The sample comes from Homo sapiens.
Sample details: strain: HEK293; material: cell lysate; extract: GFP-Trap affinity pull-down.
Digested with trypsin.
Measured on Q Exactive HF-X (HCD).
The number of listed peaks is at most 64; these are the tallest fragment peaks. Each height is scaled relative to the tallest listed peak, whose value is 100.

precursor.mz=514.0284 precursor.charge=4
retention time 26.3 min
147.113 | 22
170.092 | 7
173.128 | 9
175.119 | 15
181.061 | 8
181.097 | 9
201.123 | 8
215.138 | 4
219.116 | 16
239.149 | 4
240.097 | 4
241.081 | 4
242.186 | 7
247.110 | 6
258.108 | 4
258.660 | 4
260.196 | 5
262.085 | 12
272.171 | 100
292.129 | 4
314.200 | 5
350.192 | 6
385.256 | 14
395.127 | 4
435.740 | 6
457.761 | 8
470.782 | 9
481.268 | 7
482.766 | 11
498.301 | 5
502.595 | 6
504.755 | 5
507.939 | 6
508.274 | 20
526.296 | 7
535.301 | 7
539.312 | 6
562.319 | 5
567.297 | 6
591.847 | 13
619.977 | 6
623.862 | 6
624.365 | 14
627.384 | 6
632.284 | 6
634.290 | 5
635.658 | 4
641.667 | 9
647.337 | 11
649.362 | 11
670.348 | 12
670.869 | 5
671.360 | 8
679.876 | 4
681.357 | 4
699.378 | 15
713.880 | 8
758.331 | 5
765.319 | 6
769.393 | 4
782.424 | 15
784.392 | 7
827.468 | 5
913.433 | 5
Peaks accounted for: 147.113 (y1), 260.196 (y2), 562.319 (y5), 699.378 (y6), 350.192 (y6²⁺), 827.468 (y7), 470.782 (y8²⁺), 535.301 (y9²⁺), 591.847 (y10²⁺), 649.362 (y11²⁺), 713.880 (y12²⁺), 647.337 (y16³⁺), 242.186 (b2), 526.296 (y9-H2O²⁺), 769.393 (y13-NH3²⁺)
Proposed peptide: IKQEQEDLELKHNSTLK [very strong, 99%]
Modifications: none | Molecular formula: C88H149N25O31 | Precursor error: -0.3 ppm | Bond coverage: 12 of 16 | From protein: Golgin subfamily A member 4 (GOLGA4, Q13439) | Taxon: Homo sapiens | Order taken from the database: Q3-Q5, N13-T15